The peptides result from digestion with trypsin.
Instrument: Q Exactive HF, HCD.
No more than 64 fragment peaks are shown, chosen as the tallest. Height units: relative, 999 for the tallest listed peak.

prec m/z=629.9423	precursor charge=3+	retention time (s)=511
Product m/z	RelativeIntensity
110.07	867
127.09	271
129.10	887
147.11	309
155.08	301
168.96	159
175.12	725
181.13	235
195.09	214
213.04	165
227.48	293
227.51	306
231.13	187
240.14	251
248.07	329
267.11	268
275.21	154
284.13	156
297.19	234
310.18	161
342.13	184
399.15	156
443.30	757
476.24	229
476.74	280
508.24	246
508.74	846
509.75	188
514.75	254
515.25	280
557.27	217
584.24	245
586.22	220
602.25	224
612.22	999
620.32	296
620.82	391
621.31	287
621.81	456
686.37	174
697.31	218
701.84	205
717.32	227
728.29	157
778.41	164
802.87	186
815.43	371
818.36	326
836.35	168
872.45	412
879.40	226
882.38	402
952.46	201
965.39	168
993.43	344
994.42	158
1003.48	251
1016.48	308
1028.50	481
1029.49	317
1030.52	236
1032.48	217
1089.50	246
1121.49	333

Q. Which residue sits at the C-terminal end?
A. That is lysine (K).

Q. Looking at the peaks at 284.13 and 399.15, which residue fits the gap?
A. gap=115.02; residue=aspartate (D); residue mass=115.03

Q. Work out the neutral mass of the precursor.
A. Result 1886.805 Da; calc: (m/z − 1.00728) × 3.

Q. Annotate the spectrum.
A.
y_1-18	129.10
y_4	443.30
y_9	872.45
y_8	815.43
y_1	147.11
b_2	155.08
a_2	127.09
y_10-17^2+	508.24
y_11	1089.50
y_10	1032.48
y_16^2+	701.84
y_18^2+	802.87
b_9	728.29
b_3	284.13
b_4	399.15
y_2	275.21

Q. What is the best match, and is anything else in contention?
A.
1. GPEDSGAGGAGC(cam)GGAEDPAKK | secure

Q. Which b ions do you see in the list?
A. b2, b3, b4 and b9.